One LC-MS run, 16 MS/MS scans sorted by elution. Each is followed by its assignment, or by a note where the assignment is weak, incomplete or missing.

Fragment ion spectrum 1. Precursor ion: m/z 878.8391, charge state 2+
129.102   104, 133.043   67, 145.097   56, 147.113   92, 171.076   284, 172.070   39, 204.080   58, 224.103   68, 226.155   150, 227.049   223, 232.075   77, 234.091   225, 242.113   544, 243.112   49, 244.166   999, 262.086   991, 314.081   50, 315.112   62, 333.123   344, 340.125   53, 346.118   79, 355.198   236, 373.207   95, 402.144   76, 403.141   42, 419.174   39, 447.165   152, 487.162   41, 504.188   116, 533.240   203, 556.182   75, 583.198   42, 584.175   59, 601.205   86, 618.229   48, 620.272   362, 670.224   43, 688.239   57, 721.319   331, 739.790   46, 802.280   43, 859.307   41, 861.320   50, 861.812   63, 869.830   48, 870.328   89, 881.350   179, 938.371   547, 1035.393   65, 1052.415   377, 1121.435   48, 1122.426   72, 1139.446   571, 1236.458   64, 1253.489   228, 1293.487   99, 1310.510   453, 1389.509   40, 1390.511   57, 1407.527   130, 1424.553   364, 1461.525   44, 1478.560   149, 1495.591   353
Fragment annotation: y1 147.113; y2 244.166; y3 373.207; y4 533.240; y5 620.272; y6 721.319; y7 881.350; y8 938.371; y9 1052.415; y10 1139.446; y11 1253.489; y12 1310.510; y13 1424.553; y14 1495.591; b2 262.086; b3 333.123; b4 447.165; b5 504.188; b6 618.229; y1-H2O 129.102; y2-H2O 226.155; y3-H2O 355.198; y9-NH3 1035.393; y10-H2O 1121.435; y10-NH3 1122.426; y11-NH3 1236.458; y12-NH3 1293.487; y13-NH3 1407.527; y14-NH3 1478.560; y14-NH3++ 739.790; b3-H2O 315.112; b5-NH3 487.162; b6-NH3 601.205; b7-NH3 688.239; b8-NH3 802.280; b9-NH3 859.307; a2 234.091; a4 419.174; parent-H2O++ 869.830; parent-NH3++ 870.328; int C[+57.0215]A-CO 204.080; int C[+57.0215]A 232.075; int C[+57.0215]AN 346.118; int C[+57.0215]ANG 403.141; imm(C(cam)) 133.043
Top hit: TC[+57.0215]ANGNSNGC[+57.0215]TSC[+57.0215]EPK
P(correct): 0.99
Share of listed intensity explained: 82%

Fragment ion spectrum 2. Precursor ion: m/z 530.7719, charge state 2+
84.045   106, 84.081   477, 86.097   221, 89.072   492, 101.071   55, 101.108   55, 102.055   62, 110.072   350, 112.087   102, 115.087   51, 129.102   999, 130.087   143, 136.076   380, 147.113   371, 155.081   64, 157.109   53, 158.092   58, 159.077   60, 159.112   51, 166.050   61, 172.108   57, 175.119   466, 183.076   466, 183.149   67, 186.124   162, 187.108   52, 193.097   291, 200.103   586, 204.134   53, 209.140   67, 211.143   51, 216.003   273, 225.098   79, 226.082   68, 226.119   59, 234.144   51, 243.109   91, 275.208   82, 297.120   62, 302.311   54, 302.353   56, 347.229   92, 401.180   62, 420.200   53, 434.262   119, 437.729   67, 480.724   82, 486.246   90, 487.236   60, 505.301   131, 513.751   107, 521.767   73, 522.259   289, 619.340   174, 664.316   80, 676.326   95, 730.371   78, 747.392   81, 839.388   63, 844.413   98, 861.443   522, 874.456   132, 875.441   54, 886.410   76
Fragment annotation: y1 147.113; y3 347.229; y4 434.262; y5 505.301; y6 619.340; y8 861.443; b2 200.103; y1-H2O 129.102; y1-NH3 130.087; y7-NH3 730.371; y8-NH3 844.413; y9-H2O++ 486.246; b2-NH3 183.076; b3-NH3 297.120; a2 172.108; parent-H2O++ 521.767; parent-NH3++ 522.259; int QNAS 401.180; imm(Q-NH3) 84.045; imm(K-NH3) 84.081; imm(L/I) 86.097; imm(Q) 101.071; imm(K) 101.108
Top hit: AQNQNASSLK
P(correct): 0.99
Share of listed intensity explained: 53%
From protein: Protein 21.1 (QR46_0905, A0A132NZG9)
Position in protein: 65-74

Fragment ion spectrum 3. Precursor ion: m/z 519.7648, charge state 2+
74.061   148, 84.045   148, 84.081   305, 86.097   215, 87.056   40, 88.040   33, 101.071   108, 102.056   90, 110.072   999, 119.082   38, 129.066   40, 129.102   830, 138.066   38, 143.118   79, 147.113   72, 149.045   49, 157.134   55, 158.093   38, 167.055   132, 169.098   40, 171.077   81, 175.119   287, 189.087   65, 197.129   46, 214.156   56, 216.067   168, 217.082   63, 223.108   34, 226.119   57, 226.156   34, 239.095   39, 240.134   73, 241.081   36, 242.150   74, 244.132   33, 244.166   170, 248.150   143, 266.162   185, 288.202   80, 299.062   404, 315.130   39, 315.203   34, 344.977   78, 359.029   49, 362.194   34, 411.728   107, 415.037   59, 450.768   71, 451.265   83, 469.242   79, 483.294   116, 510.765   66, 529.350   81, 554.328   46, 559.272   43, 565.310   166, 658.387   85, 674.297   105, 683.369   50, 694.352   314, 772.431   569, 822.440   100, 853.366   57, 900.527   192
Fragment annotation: y1 175.119; y2 288.202; y3 451.265; y4 565.310; y5 694.352; y6 822.440; y6++ 411.728; y7++ 469.242; b2 217.082; y1-NH3 158.093; a1 74.061; a2 189.087; parent-H2O++ 510.765; imm(E-H2O) 84.045; imm(K-NH3) 84.081; imm(L/I) 86.097; imm(N) 87.056; imm(D) 88.040; imm(E) 102.056
Top hit: TDKENYIR
P(correct): 0.99
Share of listed intensity explained: 29%
From protein: Ubiquitin-conjugating enzyme E2-17 kDa 3 (QR46_4459, A0A132NNN5)
Position in protein: 129-136

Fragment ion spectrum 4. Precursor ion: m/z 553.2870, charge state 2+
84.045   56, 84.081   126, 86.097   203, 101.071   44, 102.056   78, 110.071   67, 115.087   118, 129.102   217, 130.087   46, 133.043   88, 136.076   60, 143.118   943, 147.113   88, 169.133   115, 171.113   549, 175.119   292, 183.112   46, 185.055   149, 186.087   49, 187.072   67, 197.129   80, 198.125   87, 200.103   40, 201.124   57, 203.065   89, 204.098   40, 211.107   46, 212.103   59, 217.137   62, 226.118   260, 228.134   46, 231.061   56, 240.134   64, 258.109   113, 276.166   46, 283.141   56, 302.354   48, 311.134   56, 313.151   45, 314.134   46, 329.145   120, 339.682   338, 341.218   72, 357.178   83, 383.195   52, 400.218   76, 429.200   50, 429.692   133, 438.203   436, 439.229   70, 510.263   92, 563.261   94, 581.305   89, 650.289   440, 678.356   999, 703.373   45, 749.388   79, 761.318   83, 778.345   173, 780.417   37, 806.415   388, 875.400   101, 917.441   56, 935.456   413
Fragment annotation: y1 175.119; y2 276.166; y3 439.229; y4 510.263; y5 581.305; y6 678.356; y6++ 339.682; y7 749.388; y8 806.415; y9 935.456; b2 171.113; b4 357.178; y9-H2O 917.441; a2 143.118; int EG 187.072; int GAP 226.118; int APA 240.134; int EGA 258.109; imm(E-H2O) 84.045; imm(E) 102.056; imm(Y) 136.076
Top hit: AVEGAPAAYTR
P(correct): 0.99
Share of listed intensity explained: 55%

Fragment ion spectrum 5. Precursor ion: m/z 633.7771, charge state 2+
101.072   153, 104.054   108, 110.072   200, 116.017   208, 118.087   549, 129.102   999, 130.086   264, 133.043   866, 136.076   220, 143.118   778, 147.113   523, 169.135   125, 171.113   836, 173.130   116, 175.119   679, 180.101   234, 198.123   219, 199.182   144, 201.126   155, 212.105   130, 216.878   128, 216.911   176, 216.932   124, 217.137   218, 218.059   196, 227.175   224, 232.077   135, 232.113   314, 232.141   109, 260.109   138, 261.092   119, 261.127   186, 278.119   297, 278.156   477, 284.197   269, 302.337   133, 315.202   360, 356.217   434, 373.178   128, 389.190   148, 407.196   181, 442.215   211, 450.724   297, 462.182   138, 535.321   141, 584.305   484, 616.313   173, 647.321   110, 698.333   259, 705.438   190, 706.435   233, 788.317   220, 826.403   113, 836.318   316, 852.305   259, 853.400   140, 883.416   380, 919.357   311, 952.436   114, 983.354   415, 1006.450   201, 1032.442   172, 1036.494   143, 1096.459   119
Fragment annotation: y1 175.119; y7 836.318; y8 983.354; b2 171.113; b3 284.197; y8-CH4SO 919.357; y9-CH4SO 1032.442; a2 143.118; imm(M) 104.054
Top hit: AVIM[+15.9949]NDDDMAR
P(correct): 0.60
Runners-up: AVIMNDDDM[+15.9949]AR 0.30
From protein: Protein 21.1 (QR46_3980, A0A132NQP7)
Position in protein: 44-54

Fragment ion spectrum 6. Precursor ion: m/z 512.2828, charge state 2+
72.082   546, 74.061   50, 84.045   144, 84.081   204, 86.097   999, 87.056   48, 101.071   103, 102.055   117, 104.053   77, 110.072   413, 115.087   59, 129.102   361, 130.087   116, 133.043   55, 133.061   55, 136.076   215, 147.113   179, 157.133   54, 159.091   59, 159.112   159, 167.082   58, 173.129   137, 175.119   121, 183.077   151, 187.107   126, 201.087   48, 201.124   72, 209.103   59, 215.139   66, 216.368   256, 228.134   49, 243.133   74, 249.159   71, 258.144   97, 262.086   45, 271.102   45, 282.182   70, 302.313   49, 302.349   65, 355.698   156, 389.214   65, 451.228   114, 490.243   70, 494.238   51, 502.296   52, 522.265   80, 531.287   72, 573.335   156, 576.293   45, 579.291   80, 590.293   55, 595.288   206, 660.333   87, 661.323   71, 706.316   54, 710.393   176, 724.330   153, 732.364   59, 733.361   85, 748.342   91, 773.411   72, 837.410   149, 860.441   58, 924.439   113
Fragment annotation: y1 147.113; y3 389.214; y4 502.296; y5 573.335; y6 710.393; y6++ 355.698; b2 201.087; b4 451.228; b5 522.265; y1-H2O 129.102; y1-NH3 130.087; y2-NH3 258.144; b2-H2O 183.077; b7-NH3 732.364; a1 102.055; imm(Q-NH3) 84.045; imm(K-NH3) 84.081; imm(L/I) 86.097; imm(N) 87.056; imm(Q) 101.071; imm(H) 110.072
Top hit: [+42.0106]-SAIHALNQK
P(correct): 0.99
Share of listed intensity explained: 48%
From protein: TCP-1 chaperonin subunit zeta cpn60 chaperonin family protein (QR46_1966, A0A132NWI3)
Position in protein: 2-10
Another precursor seems to contribute: VSLETAM[+15.9949]TR [z=2] - y1 175.119; b2 187.107; y4 494.238; y5 595.288; y6 724.330; y7 837.410; y8 924.439

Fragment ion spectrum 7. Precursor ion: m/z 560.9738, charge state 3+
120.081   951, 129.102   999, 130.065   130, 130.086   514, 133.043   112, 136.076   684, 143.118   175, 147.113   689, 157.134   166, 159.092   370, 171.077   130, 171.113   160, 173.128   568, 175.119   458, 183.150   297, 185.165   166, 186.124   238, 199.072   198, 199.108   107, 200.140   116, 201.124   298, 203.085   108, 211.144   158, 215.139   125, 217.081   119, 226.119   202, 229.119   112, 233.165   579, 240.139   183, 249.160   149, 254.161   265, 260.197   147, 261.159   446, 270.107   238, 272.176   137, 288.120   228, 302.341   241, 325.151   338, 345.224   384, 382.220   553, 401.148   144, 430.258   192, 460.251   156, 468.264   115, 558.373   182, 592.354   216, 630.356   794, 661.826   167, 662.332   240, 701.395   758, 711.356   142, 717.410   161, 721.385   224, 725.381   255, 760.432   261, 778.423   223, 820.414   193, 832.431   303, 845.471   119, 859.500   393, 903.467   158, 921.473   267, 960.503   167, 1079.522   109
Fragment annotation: y1 147.113; y2 260.197; y6 717.410; y8 960.503; b2 254.161; b3 382.220; b4++ 240.139; b5 592.354; b6 721.385; b7 778.423; b9 1079.522; b11++ 661.826; b12++ 711.356; y1-H2O 129.102; y1-NH3 130.086; imm(W) 159.092; b11++ isotope 662.332
Top hit: RPQPLEGWDKDVLK
P(correct): 0.99
Share of listed intensity explained: 30%
Another precursor seems to contribute: ESAMAGLDGLR [z=2] - y1 175.119; b2 217.081; b3 288.120; y3 345.224; y4 460.251; y6 630.356; y7 701.395; y8 832.431; y9 903.467

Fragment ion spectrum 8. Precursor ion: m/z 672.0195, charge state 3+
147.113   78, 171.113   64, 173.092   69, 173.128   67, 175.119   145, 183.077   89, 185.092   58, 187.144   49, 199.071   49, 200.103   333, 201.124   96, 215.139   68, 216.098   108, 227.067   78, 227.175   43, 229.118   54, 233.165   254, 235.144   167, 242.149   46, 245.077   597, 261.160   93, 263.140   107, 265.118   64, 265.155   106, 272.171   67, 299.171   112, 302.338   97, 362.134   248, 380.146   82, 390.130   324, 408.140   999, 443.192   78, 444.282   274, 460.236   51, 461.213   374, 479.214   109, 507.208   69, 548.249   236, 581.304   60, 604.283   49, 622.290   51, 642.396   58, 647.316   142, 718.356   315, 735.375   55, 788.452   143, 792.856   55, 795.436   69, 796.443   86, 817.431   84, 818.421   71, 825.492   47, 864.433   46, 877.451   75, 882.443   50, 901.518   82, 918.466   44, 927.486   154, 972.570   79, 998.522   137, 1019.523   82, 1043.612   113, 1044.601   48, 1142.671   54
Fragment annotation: y1 147.113; y4 461.213; y5 548.249; y6 647.316; y7 718.356; y8 817.431; y9 918.466; y10 1019.523; y17++ 877.451; b2 261.160; b8 882.443; b8-H2O 864.433; a2 233.165; int PGHTQT 622.290
Top hit: IFPGHTQTITTVAVSPC[+57.0215]GK
P(correct): 0.99
Share of listed intensity explained: 23%

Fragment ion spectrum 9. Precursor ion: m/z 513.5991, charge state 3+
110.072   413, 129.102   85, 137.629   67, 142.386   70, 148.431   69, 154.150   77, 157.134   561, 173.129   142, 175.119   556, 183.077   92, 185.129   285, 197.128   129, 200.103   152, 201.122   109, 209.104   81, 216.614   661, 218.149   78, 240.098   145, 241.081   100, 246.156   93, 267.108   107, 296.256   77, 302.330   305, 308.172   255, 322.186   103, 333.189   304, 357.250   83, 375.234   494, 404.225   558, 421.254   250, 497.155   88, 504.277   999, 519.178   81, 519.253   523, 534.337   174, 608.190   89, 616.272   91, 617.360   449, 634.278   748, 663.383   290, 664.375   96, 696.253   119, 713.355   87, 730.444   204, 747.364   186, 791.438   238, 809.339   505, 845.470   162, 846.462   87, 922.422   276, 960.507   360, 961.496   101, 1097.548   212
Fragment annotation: y1 175.119; y3 375.234; y4 504.277; y5 617.360; y6 730.444; y7 845.470; y8 960.507; y9 1097.548; y12++ 713.355; b2 185.129; b7 809.339; b8 922.422; a2 157.134; int SI-CO 173.129; int AQ 200.103; int SI 201.122; int EH 267.108; imm(H) 110.072
Top hit: IAQEHDDLLESIR
P(correct): 0.99
Share of listed intensity explained: 48%
From protein: SF-assemblin/beta giardin family protein (QR46_2237, A0A132NUM7)
Position in protein: 120-132

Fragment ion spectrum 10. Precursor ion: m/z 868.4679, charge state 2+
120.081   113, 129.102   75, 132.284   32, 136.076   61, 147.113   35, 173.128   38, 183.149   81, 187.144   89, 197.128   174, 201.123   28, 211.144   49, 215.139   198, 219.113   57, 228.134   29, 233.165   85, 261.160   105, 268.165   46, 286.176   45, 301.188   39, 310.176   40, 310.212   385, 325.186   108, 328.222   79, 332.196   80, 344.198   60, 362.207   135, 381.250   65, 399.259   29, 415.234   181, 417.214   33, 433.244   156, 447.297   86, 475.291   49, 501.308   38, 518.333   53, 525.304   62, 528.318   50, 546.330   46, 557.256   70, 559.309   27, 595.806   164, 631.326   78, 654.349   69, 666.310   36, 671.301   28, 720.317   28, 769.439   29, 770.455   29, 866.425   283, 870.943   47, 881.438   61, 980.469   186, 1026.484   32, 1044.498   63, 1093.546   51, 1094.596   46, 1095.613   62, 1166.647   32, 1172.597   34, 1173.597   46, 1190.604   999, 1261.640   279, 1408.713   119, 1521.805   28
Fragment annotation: y1 147.113; y2 310.176; y4 525.304; y5 654.349; y7 866.425; y8 980.469; y9 1093.546; y10 1190.604; y10++ 595.806; y11 1261.640; y11++ 631.326; y12 1408.713; y13 1521.805; b2 215.139; b3 328.222; b4 475.291; b5 546.330; y1-H2O 129.102; y10-H2O 1172.597; b2-H2O 197.128; b3-H2O 310.212; b5-H2O 528.318; a2 187.144; a4 447.297; a5 518.333; int PI-CO 183.149; int PI 211.144; int FA 219.113; int IN 228.134; int LF-CO 233.165; int LF 261.160; int PIN 325.186; int LFA 332.196; int TLF-H2O 344.198; int TLF 362.207; int TLFA 433.244; int PDESK 557.256; int PINPDE 666.310; int PDESKY 720.317; imm(F) 120.081; imm(Y) 136.076; y10-H2O isotope 1173.597
Top hit: LTLFAPINPDESKYK
P(correct): 0.99
Share of listed intensity explained: 83%
From protein: Wos2/ putative p23-like domain protein (QR46_4209, A0A132NP66)
Position in protein: 68-82

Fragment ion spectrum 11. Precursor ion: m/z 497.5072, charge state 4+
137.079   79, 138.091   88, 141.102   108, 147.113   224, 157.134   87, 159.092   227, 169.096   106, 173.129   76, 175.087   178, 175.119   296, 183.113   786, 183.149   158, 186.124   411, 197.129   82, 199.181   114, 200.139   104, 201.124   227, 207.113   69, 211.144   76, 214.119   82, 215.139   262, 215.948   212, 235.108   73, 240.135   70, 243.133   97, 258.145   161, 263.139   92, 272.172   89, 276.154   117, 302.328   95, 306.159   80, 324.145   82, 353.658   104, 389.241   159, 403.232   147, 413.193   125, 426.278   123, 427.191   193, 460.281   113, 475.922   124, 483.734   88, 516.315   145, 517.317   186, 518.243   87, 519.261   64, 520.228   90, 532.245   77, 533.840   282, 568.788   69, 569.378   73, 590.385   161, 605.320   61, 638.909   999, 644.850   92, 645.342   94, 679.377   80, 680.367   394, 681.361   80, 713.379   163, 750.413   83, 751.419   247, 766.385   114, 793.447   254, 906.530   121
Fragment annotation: y1 147.113; y2 276.154; y3 389.241; y4 460.281; y6 680.367; y7 793.447; y8 906.530; y12++ 644.850; y13++ 713.379; y13+++ 475.922; y2-H2O 258.145; b9-H2O++ 532.245; a2 201.124; imm(W) 159.092
Top hit: EVFWHSSAHLLGYALEK
P(correct): 0.99
Share of listed intensity explained: 24%
From protein: threonine--tRNA ligase (QR46_2508, A0A132NTT6)
Position in protein: 98-114
Another precursor seems to contribute: ELAYLIDR [z=2] - y1 175.119; b2 243.133; y3 403.232; y4 516.315; y5 679.377; y6 750.413

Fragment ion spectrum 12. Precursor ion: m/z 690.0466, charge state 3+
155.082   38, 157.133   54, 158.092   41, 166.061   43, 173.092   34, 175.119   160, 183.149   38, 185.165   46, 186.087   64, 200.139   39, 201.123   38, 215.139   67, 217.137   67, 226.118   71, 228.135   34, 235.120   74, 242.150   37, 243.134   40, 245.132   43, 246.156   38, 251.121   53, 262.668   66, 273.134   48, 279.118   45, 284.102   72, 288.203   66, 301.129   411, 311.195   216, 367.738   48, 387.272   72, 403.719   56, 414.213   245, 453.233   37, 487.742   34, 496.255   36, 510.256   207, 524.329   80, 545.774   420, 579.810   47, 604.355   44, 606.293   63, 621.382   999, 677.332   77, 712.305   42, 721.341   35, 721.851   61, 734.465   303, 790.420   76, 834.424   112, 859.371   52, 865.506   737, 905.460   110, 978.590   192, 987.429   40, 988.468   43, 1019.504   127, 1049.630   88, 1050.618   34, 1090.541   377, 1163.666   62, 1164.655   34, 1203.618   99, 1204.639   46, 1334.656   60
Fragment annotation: y1 175.119; y2 288.203; y3 387.272; y4 524.329; y4++ 262.668; y5 621.382; y5++ 311.195; y6 734.465; y6++ 367.738; y7 865.506; y8 978.590; y9 1049.630; y10 1163.666; b2 301.129; b3 414.213; b6 721.341; b7 834.424; b8 905.460; b8++ 453.233; b9 1019.504; b9++ 510.256; b10 1090.541; b10++ 545.774; b11 1203.618; b12 1334.656; y1-NH3 158.092; y5-NH3 604.355; a2 273.134; int AN 186.087; int IM-CO 217.137; int PH 235.120; int GLA 242.150; int IM 245.132
Top hit: YHIPH[+15.9949]GLANAIMLPHVIR
P(correct): 0.65
Runners-up: YHIP[+15.9949]HGLANAIMLPHVIR 0.35
From protein: Aldehyde-alcohol dehydrogenase (QR46_0787, A0A132NYN4)
Position in protein: 753-770

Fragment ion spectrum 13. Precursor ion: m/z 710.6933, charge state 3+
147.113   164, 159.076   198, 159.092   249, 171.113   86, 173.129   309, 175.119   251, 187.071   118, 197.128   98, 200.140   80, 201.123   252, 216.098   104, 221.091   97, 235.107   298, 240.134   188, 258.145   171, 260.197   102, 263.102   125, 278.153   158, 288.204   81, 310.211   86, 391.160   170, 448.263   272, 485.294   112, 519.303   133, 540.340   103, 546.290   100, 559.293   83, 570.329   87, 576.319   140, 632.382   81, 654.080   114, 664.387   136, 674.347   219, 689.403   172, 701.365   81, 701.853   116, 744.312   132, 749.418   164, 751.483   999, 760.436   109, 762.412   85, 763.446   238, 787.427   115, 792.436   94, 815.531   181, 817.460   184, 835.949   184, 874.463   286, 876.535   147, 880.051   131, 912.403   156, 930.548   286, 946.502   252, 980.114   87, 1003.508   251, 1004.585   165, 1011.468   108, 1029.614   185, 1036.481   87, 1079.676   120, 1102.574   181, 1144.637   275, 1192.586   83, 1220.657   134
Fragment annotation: y1 147.113; y2 260.197; y7 749.418; y11 1144.637; y14++ 762.412; y15++ 835.949; b2 187.071; y4-NH3++ 201.123; a2 159.076; imm(W) 159.092
Top hit: DASWFLEHPGQLPAYSALK
P(correct): 0.90
Share of listed intensity explained: 17%

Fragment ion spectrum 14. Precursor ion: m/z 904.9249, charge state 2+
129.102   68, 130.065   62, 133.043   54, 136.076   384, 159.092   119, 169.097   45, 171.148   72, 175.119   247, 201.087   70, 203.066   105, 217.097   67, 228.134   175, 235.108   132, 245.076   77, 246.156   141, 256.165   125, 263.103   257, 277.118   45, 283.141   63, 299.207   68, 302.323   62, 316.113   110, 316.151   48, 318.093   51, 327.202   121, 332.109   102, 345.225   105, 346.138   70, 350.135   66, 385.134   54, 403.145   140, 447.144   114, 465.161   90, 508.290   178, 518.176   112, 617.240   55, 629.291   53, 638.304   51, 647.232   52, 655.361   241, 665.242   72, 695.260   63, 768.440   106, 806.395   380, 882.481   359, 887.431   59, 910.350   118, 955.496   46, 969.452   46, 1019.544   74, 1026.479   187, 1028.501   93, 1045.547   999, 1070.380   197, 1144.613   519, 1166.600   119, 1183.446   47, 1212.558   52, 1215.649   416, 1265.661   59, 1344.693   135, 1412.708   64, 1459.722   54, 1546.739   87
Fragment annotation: y1 175.119; y2 246.156; y3 345.225; y4 508.290; y5 655.361; y6 768.440; y7 882.481; y8 1045.547; y9 1144.613; y10 1215.649; y11 1344.693; y12 1459.722; b2 263.103; b3 350.135; b4 465.161; b6 665.242; b6-H2O 647.232; a2 235.108; int EA 201.087; int DS 203.066; int NL 228.134; int DE 245.076; int DEA 316.113; int DSD 318.093; int SDE 332.109; int SDEA 403.145; imm(Y) 136.076
Top hit: FDSDEAVYNLFYVAR
P(correct): 0.99
Share of listed intensity explained: 63%

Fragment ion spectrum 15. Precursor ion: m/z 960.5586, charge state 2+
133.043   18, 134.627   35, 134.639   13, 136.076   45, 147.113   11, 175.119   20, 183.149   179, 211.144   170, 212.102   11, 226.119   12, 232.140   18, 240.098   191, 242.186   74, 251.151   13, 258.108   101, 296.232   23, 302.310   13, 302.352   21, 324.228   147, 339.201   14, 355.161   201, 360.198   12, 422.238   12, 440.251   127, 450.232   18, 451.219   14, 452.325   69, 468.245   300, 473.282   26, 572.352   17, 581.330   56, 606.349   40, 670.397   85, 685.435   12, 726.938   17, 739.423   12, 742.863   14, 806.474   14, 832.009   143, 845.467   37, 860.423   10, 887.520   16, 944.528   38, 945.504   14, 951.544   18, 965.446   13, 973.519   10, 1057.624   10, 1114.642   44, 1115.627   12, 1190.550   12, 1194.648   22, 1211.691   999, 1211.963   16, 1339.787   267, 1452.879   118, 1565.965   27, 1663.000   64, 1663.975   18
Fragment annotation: y1 175.119; y2 232.140; y3 360.198; y4 473.282; y5 572.352; y6 685.435; y7 845.467; y8 944.528; y9 1057.624; y10 1114.642; y11 1211.691; y11++ 606.349; y12 1339.787; y12++ 670.397; y13 1452.879; y13++ 726.938; y14 1565.965; y15 1663.000; y15++ 832.009; b2 258.108; b3 355.161; b4 468.245; b5 581.330; b7 806.474; y16-NH3++ 887.520; b2-H2O 240.098; b4-H2O 450.232; b4-NH3 451.219; a4 440.251; parent-H2O++ 951.544; int PI-CO 183.149; int PI 211.144; int QP 226.119; int IK 242.186; int PII 324.228; int QPI 339.201; int PIIK 452.325; imm(C(cam)) 133.043
Top hit: [+42.0106]-SQPIIKPGLVC[+57.0215]IVLQGR
P(correct): 0.99
Share of listed intensity explained: 91%
From protein: LSU ribosomal protein L27E (QR46_2595, A0A132NTN5)
Position in protein: 2-18

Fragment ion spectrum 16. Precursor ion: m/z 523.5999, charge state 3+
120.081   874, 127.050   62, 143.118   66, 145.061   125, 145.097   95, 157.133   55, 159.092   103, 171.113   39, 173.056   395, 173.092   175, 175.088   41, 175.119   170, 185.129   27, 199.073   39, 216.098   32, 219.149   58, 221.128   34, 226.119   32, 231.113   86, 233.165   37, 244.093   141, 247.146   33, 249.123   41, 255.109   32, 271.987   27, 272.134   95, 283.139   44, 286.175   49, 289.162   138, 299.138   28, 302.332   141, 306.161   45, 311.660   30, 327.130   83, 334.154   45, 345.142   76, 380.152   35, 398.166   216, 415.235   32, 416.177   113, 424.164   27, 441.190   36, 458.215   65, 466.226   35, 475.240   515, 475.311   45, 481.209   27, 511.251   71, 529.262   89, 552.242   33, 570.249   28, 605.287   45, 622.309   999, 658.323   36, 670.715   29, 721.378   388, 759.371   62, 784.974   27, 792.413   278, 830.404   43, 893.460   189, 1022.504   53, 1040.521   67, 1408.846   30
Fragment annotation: y1 175.119; y2 289.162; y3 475.240; y4 622.309; y4++ 311.660; y5 721.378; y6 792.413; y7 893.460; y8 1040.521; b2 173.056; b3 244.093; b4 345.142; b5 416.177; b6 529.262; y2-NH3 272.134; y3-NH3 458.215; y4-NH3 605.287; b4-H2O 327.130; b5-H2O 398.166; b6-H2O 511.251; b7-H2O 658.323; b8-H2O 759.371; b9-H2O 830.404; a2 145.061; a3 216.098; int AV-CO 143.118; int AT-CO 145.097; int AL-CO 157.133; int AV 171.113; int AT 173.092; int AL 185.129; int VF-CO 219.149; int FT-CO 221.128; int FT-H2O 231.113; int VF 247.146; int FT 249.123; int TAL 286.175; int FW-CO 306.161; int FW 334.154; imm(F) 120.081; imm(W) 159.092
Top hit: DGATALFTAVFWNR
P(correct): 0.99
Share of listed intensity explained: 87%

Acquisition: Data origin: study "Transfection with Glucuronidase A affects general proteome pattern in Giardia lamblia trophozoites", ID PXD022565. Biological source: Giardia duodenalis assemblage B. For digestion, trypsin was used. Precursors were fragmented using HCD; instrument: Q Exactive HF.